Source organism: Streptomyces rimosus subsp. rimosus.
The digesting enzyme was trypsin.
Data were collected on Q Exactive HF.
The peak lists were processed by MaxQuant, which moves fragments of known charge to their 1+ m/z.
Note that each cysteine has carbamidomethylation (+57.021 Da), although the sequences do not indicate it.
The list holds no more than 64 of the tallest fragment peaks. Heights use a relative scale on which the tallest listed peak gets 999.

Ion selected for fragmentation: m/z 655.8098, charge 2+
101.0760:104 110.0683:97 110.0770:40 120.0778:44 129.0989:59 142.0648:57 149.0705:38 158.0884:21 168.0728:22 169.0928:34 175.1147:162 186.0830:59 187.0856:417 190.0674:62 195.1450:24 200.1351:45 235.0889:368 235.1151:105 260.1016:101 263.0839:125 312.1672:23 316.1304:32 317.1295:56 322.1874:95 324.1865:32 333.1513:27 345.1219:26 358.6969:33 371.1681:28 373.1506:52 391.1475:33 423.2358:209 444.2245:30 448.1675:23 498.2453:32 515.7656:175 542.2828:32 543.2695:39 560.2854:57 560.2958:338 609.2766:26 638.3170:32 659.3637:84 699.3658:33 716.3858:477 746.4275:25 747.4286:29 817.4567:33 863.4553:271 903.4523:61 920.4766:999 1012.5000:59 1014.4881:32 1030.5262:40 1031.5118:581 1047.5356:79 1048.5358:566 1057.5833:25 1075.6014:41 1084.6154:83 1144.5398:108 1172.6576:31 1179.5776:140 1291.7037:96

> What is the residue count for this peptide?
Number of residues: 11.

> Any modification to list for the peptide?
Nope.

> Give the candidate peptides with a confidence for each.
MMQGFGVHTFR
P(correct): 99%

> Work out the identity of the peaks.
[(317.1295, "internal-MQG"), (322.1874, "y2"), (358.6969, "y6 2+"), (391.1475, "b3"), (423.2358, "y3"), (448.1675, "b4"), (515.7656, "y9-H2O 2+"), (542.2828, "y4-H2O"), (543.2695, "y4-NH3"), (560.2958, "y4"), (659.3637, "y5"), (699.3658, "y6-NH3"), (716.3858, "y6"), (863.4553, "y7"), (903.4523, "y8-NH3"), (920.4766, "y8"), (1030.5262, "y9-H2O"), (1031.5118, "y9-NH3"), (1048.5358, "y9"), (1179.5776, "y10")]

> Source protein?
Catalase (katE, A0ABY3ZCM1), residues 210 to 220.

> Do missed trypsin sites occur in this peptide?
Missed sites: 0.

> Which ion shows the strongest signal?
The peak at m/z 920.4766 is the ion y8, which here means the last 8 residues (GFGVHTFR), charge 1+.

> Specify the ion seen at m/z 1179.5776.
The ion observed at m/z 1179.5776 is y10. It represents the last 10 residues (MQGFGVHTFR), charge 1+.